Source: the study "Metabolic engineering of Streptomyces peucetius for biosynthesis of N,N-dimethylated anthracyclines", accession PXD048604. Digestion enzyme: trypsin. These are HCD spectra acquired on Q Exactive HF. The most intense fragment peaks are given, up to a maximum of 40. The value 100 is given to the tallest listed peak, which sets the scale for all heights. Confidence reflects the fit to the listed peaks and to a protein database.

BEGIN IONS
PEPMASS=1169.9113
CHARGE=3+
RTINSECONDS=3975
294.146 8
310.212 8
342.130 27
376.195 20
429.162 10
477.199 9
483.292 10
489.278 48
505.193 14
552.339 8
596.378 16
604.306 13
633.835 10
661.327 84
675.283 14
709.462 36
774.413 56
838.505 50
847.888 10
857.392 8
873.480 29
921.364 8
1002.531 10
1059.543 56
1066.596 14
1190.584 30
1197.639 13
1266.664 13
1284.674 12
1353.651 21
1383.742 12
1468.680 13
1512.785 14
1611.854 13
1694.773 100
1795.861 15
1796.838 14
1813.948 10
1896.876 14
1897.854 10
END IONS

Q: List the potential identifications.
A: KASPVLLEPMMSVEVTTPEDYMGEVIGDINSR
Estimated probability: 0.99
Close rivals: n/a

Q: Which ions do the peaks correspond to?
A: 376.20 y_3 | 489.28 y_4 | 604.31 y_5 | 661.33 y_6 | 774.41 y_7 | 873.48 y_8 | 1002.53 y_9 | 1059.54 y_10 | 1190.58 y_11 | 1353.65 y_12 | 1468.68 y_13 | 1694.77 y_15 | 847.89 y_15++ | 1896.88 y_17 | 483.29 b_5 | 596.38 b_6 | 709.46 b_7 | 838.51 b_8 | 1066.60 b_10 | 1197.64 b_11 | 1284.67 b_12 | 1383.74 b_13 | 1512.79 b_14 | 1611.85 b_15 | 1813.95 b_17 | 294.15 y_5-NH3++ | 1266.66 b_12-H2O | 633.84 b_12-H2O++ | 310.21 internal PVL | 342.13 internal PED | 505.19 internal PEDY | 552.34 internal PVLLE | 675.28 internal PMMSVE

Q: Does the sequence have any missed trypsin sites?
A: 1, C-terminal to K1.

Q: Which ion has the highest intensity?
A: m/z 1694.773 is due to y_15, that is, the last 15 residues (PEDYMGEVIGDINSR), charge 1+.